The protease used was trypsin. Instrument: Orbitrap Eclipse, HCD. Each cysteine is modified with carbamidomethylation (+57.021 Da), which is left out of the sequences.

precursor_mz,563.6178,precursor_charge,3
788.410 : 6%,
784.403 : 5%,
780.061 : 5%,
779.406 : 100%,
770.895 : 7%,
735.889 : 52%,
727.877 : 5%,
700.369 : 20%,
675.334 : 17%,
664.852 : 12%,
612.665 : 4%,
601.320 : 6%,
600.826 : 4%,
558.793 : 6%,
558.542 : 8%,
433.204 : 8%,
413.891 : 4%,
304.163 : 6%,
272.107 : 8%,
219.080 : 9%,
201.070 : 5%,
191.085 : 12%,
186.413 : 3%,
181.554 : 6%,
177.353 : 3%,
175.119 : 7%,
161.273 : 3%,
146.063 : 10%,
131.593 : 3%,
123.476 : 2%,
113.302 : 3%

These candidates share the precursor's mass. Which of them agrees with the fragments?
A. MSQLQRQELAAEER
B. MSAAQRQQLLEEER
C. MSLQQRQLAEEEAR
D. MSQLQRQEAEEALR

MSAAQRQQLLEEER (B).

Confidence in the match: 0.99
Fragment matches:
  175.119 y1
  191.085 a2
  201.070 b2-H2O
  219.080 b2
  272.107 b3-H2O
  304.163 y2
  433.204 y3
  600.826 y9++
  664.852 y10++
  675.334 y5
  700.369 y11++
  735.889 y12++
  770.895 y13-NH3++
  779.406 y13++
  788.410 y6